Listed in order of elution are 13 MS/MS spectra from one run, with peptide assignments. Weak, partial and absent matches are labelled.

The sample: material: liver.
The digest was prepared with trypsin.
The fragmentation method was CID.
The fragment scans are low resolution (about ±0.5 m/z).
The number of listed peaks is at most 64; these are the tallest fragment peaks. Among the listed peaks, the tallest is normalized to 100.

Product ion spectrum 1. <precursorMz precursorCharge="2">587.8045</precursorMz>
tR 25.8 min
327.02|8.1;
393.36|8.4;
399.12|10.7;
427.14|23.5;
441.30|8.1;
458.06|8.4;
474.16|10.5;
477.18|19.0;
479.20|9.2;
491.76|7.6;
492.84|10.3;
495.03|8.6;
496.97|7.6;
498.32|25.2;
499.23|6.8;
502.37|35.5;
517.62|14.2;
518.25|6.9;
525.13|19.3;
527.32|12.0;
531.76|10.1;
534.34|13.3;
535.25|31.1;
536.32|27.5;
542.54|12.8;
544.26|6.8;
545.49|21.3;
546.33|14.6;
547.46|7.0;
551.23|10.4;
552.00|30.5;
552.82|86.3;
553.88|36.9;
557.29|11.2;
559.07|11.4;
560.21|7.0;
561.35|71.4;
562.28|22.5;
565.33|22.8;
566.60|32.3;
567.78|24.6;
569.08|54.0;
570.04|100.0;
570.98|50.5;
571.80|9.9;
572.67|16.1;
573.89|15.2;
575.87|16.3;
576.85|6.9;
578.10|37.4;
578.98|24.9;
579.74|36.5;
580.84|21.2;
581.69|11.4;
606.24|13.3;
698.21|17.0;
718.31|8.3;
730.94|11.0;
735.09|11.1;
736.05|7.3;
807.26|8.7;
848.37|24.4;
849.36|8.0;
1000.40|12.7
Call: (cam)-LRIEEC(cam)AAR
How sure: uncertain
What each peak is: b2+ (327.02) | y4+ (477.18) | b4-H2O+ (551.23) | b4+ (569.08) | parent-NH3++ (579.74) | y5+ (606.24) | b5+ (698.21) | y6+ (735.09) | y7+ (848.37) | y7+ iso1 (849.36) | b8+ (1000.40)

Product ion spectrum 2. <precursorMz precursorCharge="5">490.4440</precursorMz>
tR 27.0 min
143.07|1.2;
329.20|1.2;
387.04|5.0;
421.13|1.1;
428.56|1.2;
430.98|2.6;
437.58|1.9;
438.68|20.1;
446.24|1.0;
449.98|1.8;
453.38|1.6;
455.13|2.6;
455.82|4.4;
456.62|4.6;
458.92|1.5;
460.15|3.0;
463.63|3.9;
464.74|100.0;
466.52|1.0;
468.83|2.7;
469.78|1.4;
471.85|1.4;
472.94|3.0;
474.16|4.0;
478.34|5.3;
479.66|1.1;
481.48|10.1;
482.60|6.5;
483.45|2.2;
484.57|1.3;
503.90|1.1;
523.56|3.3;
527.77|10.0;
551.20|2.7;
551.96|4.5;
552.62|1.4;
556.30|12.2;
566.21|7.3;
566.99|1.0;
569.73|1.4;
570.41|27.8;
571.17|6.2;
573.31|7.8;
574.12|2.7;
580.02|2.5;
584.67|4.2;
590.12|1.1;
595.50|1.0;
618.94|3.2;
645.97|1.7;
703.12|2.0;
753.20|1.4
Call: no confident match

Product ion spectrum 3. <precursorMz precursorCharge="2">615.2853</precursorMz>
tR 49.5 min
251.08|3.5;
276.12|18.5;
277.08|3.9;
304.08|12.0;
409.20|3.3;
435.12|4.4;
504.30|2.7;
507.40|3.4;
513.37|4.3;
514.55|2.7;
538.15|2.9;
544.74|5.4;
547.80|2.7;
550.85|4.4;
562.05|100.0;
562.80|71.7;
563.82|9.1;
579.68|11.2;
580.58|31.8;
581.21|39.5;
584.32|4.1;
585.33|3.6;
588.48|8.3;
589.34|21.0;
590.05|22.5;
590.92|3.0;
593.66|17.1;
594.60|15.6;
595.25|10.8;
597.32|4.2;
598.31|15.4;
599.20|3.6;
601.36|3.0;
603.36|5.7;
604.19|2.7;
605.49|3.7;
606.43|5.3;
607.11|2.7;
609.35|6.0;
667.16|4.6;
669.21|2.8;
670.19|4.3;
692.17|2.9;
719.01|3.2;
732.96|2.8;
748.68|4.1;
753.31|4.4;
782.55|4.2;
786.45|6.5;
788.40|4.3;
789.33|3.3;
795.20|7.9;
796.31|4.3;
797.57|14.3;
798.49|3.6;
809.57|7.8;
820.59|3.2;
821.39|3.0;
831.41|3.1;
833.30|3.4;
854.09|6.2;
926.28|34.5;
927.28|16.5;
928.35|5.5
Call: (cam)-FVMQEEFSR
How sure: probable
Intensity explained: 17%
What each peak is: a2+ (276.12) | b2+ (304.08) | y3+ (409.20) | b3+ (435.12) | y4+ (538.15) | y5+ (667.16) | b5+ (692.17) | y6+ (795.20) | y6+ iso1 (796.31) | y7+ (926.28) | y7+ iso1 (927.28)

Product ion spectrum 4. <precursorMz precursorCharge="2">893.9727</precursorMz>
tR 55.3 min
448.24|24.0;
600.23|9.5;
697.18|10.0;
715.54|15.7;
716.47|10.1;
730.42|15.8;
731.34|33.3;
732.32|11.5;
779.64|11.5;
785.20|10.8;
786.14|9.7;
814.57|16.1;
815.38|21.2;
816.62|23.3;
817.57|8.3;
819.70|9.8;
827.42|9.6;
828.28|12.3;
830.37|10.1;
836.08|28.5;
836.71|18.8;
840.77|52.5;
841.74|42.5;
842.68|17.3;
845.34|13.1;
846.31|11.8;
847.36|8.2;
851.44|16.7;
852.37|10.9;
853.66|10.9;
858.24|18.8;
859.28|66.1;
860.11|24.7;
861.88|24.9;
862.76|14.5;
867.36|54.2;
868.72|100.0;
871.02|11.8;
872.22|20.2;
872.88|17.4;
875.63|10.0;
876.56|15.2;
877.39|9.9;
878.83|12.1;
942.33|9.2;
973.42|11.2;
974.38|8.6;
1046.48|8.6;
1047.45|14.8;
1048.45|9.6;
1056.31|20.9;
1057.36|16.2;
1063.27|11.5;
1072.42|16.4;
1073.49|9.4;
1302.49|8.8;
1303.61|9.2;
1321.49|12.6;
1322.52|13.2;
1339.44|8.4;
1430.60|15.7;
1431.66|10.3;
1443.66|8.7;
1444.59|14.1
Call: (cam)-WLQTEVQNPSVTSKI
How sure: favoured
What each peak is: y4+ (448.24) | b5-H2O+ (697.18) | y7+ (731.34) | y7+ iso1 (732.32) | y8-H2O+ (827.42) | y8+ (845.34) | b7+ (942.33) | y9+ (973.42) | y9+ iso1 (974.38) | b8+ (1056.31) | b8+ iso1 (1057.36) | y10+ (1072.42) | y10+ iso1 (1073.49) | y12+ (1302.49) | b11-H2O+ (1321.49) | b11-NH3+ (1322.52) | b11+ (1339.44) | y13+ (1430.60) | y13+ iso1 (1431.66)

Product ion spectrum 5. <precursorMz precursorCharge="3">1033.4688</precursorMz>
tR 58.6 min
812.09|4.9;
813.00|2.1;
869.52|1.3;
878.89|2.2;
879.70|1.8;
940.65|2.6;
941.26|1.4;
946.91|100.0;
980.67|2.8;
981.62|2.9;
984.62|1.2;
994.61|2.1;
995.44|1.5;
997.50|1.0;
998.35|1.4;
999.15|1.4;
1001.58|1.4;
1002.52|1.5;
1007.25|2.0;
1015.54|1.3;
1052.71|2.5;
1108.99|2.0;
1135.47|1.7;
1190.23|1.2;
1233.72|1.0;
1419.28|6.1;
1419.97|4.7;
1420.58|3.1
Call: FLPC(cam)NSYIDSYDPSTGEVYC(cam)KVPNSGK isolated at M+1
How sure: probable
Intensity explained: 72%
What each peak is: y15++ (812.09) | y25+++ (946.91) | y18++ (994.61) | y20++ (1108.99) | y25++ (1419.28)

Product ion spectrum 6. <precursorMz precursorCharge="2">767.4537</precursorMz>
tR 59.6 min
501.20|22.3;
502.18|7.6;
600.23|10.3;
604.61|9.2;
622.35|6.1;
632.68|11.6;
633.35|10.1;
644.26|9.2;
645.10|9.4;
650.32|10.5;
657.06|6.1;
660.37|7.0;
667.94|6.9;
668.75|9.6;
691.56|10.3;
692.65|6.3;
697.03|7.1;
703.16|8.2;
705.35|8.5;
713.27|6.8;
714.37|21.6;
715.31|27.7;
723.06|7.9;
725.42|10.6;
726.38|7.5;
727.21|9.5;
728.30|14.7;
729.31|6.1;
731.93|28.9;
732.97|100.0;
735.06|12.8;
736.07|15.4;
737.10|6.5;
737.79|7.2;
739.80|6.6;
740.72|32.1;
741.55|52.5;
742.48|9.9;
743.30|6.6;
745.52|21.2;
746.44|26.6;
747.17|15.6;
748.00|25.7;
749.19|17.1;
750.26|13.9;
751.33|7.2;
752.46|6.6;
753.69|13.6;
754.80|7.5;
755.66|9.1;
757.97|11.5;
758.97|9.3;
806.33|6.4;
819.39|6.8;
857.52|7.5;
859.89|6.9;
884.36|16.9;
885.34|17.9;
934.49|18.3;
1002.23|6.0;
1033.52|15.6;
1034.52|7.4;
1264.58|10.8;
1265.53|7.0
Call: (cam)-VLGPLIGVQVPQEK
How sure: uncertain
What each peak is: y4+ (501.20) | y4+ iso1 (502.18) | y5+ (600.23) | a6+ (622.35) | b6+ (650.32) | y6+ (728.30) | y6+ iso1 (729.31) | b8+ (806.33) | y8+ (884.36) | b9+ (934.49) | b10+ (1033.52) | b10+ iso1 (1034.52) | y12+ (1264.58) | y12+ iso1 (1265.53)

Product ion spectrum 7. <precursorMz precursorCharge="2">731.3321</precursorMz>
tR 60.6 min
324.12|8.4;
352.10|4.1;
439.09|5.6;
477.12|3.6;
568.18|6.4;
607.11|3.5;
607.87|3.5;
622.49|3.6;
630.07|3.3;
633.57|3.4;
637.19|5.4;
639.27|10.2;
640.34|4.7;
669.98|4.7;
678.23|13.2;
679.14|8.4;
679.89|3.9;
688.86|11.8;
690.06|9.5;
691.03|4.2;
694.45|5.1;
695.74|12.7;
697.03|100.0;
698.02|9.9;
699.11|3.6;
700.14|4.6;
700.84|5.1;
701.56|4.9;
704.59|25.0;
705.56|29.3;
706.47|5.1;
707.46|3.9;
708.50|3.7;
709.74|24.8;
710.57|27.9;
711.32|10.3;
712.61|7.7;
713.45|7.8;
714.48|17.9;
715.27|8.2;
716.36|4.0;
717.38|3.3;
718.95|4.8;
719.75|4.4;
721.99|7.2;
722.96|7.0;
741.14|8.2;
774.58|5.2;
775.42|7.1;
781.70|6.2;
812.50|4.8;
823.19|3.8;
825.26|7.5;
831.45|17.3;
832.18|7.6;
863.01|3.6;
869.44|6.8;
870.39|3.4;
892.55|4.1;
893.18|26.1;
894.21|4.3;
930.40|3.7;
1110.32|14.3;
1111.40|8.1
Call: (cam)-FFGNNWAETYR
How sure: uncertain
What each peak is: a2+ (324.12) | b2+ (352.10) | y3+ (439.09) | y4+ (568.18) | b5+ (637.19) | y5+ (639.27) | y5+ iso1 (640.34) | b6+ (823.19) | y6+ (825.26) | y9+ (1110.32) | y9+ iso1 (1111.40)

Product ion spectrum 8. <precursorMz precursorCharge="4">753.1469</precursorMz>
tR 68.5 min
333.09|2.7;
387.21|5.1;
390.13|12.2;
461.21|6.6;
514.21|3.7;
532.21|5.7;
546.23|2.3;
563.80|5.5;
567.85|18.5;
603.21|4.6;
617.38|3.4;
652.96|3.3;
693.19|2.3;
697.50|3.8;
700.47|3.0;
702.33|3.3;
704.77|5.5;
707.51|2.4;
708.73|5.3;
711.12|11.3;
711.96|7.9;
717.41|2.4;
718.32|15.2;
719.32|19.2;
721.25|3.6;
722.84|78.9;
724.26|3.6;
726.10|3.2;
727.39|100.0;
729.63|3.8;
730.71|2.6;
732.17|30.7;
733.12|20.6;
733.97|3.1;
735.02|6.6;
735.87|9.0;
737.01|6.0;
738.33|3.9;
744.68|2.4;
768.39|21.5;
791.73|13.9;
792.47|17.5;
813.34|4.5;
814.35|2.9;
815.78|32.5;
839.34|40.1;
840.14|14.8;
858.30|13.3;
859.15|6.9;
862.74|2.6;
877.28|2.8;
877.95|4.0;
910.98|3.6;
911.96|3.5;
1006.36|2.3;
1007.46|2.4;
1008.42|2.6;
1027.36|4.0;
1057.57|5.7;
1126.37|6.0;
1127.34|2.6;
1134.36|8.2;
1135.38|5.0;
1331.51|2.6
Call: (cam)-DIMVTIRPHVLTPFVEEC(cam)LVAAAGGTR
How sure: uncertain
What each peak is: y3+ (333.09) | y4+ (390.13) | y5+ (461.21) | y6-H2O+ (514.21) | y6+ (532.21) | y7+ (603.21) | y8+ (702.33) | y22-H2O+++ (792.47) | y9+ (815.78) | y16++ or b14++ (839.34)

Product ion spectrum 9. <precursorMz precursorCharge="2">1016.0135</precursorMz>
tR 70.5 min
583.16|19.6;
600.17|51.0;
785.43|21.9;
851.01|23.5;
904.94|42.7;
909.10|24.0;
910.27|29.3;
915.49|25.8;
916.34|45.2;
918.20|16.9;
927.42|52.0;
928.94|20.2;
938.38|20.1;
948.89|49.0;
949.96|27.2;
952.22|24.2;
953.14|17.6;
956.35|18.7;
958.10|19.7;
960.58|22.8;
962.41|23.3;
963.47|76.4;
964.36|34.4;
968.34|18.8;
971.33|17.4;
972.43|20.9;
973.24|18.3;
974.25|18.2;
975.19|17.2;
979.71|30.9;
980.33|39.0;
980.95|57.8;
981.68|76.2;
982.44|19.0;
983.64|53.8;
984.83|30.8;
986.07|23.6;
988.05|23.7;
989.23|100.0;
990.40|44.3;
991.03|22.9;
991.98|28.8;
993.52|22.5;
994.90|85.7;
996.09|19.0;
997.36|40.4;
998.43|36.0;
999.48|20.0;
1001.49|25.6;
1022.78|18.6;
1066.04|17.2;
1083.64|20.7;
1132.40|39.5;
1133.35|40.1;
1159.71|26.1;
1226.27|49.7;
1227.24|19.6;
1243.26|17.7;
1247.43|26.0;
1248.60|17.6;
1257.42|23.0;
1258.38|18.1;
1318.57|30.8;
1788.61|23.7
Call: unidentified

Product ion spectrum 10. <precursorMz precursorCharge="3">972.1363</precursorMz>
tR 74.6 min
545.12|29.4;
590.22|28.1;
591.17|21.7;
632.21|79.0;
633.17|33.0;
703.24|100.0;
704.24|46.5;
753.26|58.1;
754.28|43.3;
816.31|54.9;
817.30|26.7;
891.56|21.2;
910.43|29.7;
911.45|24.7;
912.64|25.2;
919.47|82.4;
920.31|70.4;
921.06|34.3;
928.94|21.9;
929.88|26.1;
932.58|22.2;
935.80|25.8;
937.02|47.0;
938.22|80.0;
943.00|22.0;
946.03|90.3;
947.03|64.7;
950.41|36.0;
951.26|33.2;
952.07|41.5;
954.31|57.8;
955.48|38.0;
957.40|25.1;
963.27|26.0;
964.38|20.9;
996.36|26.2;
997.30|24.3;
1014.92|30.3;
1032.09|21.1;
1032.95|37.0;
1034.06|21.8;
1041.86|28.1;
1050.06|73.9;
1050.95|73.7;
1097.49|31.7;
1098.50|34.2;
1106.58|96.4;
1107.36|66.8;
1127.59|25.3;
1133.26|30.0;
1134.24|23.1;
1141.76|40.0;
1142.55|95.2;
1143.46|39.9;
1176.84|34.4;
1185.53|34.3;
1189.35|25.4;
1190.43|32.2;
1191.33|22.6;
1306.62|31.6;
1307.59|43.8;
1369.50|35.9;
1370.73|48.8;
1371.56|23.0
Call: DLEEETGLHTGWIQN(deam)GGLFIASNQQR
How sure: favoured
Runners-up: DLEEETGLHTGWIQ(deam)NGGLFIASNQQR (outside chance)
Same sequence; the site is what is uncertain.
What each peak is for the leading candidate: y4+ (545.12) | y5+ (632.21) | y5+ iso1 (633.17) | y6+ (703.24) | y6+ iso1 (704.24) | y7+ (816.31) | y7+ iso1 (817.30) | b16++ (891.56) | y17++ (946.03) | y8+ (963.27) | a9+ (996.36) | y18++ (1014.92) | b19++ (1050.06) | b20++ (1106.58) | b22++ (1185.53) | y11+ (1190.43) | y11+ iso1 (1191.33) | b24++ (1306.62) | b25++ (1370.73)

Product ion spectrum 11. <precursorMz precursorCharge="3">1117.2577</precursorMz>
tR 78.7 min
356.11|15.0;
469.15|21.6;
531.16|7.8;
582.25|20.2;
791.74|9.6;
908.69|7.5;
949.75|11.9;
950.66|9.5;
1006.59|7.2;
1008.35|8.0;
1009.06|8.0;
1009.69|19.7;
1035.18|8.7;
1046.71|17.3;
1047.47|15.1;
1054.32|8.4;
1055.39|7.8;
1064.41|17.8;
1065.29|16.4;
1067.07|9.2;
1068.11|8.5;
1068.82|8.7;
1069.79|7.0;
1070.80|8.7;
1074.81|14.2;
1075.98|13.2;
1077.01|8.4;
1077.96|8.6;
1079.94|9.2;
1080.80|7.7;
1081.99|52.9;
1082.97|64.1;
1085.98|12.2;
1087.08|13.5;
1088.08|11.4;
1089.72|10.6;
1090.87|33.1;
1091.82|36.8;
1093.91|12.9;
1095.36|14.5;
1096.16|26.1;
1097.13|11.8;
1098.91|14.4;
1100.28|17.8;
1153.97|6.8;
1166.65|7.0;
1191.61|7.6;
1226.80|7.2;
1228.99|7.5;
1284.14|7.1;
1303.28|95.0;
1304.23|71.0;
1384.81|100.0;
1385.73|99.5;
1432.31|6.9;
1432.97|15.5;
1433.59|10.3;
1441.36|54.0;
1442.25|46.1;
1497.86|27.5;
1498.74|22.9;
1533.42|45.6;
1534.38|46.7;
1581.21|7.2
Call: (cam)-VQALIYPALQALDTNVPSQQEGSHFPVLTR
How sure: outside chance
What each peak is: b3+ (356.11) | b4+ (469.15) | b5+ (582.25) | y14++ (791.74) | y18++ (1006.59) | b9-H2O+ (1008.35) | y20++ (1098.91) | y24++ (1303.28) | y25++ (1384.81) | y26++ (1441.36) | y27++ (1497.86) | y28++ (1533.42)

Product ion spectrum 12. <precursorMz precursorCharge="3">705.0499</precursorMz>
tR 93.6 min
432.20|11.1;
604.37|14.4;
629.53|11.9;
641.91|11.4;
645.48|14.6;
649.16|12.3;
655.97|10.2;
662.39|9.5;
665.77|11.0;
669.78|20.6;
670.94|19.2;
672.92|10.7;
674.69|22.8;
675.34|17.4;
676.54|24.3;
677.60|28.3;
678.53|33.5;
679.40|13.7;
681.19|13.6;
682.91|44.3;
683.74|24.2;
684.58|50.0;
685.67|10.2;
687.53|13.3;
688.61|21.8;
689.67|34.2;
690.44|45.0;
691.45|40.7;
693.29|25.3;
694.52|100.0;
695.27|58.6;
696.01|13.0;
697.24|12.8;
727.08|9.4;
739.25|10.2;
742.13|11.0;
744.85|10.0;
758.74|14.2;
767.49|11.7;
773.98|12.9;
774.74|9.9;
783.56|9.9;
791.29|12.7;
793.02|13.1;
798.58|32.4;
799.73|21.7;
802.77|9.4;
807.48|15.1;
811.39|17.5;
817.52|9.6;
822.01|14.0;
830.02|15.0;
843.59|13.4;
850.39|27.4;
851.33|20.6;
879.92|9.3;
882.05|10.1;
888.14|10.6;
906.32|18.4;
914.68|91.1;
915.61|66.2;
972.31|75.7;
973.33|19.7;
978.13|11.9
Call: (cam)-LDQDTVFALANYILFKGK
How sure: outside chance
What each peak is: y14++ (793.02) | y16++ (914.68) | y17++ (972.31)

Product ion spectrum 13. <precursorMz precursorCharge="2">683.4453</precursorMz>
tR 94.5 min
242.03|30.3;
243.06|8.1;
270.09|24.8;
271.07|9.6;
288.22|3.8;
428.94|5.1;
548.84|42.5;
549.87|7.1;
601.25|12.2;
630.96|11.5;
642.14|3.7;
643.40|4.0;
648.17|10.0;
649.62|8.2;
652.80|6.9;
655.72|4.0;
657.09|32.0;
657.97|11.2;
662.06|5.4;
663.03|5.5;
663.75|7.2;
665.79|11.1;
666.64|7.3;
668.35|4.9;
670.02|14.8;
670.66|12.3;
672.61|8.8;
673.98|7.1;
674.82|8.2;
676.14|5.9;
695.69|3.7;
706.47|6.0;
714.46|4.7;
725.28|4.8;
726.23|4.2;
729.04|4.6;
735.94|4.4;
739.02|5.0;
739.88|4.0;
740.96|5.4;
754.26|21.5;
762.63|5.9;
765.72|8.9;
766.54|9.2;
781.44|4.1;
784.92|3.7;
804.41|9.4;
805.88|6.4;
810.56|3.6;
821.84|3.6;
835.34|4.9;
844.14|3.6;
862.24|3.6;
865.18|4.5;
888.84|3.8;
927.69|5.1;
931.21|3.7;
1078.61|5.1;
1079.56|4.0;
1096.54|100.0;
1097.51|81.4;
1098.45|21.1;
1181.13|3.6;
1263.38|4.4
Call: (cam)-VIPTALLSLLLR
How sure: outside chance
What each peak is: a2+ (242.03) | b2+ (270.09) | y2+ (288.22) | y10++ (548.84) | y5+ (601.25) | y6+ (714.46) | y7-NH3+ (810.56) | y10+ (1096.54) | y10+ iso1 (1097.51)